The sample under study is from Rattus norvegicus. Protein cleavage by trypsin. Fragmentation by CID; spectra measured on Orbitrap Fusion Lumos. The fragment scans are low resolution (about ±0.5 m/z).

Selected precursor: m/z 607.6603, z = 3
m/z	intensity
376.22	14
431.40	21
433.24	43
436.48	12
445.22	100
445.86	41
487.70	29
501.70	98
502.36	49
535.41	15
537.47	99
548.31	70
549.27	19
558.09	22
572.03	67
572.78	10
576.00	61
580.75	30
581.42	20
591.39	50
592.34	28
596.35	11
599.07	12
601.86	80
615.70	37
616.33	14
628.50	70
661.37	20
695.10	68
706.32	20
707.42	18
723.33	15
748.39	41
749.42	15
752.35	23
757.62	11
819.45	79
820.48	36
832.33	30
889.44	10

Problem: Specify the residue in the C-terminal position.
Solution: That is lysine (K).

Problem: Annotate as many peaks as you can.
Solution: y1 376.22 | y2 433.24 | b5^2 445.22 | b6^2 501.70 | y8^2 535.41 | b7^2 537.47 | y3 548.31 | y3 13C 549.27 | b8^2 580.75 | a3 596.35 | precursor-H2O^3 601.86 | y4 661.37 | b10^2 695.10 | b11^2 723.33 | y5 748.39 | y5 13C 749.42 | b4 752.35 | y6 819.45 | y6 13C 820.48 | b5 889.44

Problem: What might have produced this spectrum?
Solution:
1. [TMT6plex]-C[Carbamidomethyl]YAQHIASIDGK[TMT6plex]	confident

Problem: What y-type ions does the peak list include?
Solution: y1, y2, y3, y4, y5, y6 and y8.

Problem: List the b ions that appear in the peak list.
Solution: b4, b5, b6, b7, b8, b10 and b11.